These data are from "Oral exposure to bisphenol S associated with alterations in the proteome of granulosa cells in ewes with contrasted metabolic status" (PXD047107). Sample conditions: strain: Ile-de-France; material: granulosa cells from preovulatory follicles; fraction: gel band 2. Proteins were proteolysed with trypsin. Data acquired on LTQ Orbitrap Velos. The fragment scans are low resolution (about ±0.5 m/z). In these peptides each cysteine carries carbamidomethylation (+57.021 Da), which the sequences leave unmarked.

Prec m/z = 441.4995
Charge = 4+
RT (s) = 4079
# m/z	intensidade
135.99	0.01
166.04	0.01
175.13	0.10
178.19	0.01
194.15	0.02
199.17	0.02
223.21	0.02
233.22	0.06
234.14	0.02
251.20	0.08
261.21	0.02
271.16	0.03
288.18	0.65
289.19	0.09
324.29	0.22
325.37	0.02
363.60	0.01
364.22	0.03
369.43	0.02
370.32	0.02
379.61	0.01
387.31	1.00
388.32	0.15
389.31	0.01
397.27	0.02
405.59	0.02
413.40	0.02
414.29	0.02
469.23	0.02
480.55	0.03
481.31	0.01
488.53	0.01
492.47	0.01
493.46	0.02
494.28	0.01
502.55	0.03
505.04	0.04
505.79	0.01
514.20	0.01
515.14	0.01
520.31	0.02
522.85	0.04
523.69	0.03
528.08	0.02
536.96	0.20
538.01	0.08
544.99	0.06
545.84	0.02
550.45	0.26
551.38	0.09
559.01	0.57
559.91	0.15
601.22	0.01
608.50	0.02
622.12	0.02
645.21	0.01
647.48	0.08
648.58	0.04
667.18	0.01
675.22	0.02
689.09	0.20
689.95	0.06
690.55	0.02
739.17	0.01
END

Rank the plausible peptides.
CLKVGMLKEGM[Oxidation]LVLR (confidence 0.90) / CLKVGM[Oxidation]LKEGMLVLR (confidence 0.05)

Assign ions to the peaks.
| m/z | ion |
|---|---|
| 175.13 | y1 |
| 288.18 | y2 |
| 387.31 | y3 |
| 194.15 | y3^2 |
| 647.48 | y5 |
| 324.29 | y5^2 |
| 559.01 | b10^2 |
| 689.09 | b12^2 |
| 271.16 | y2-17 |
| 388.32 | y3 isotope |
| 648.58 | y5 isotope |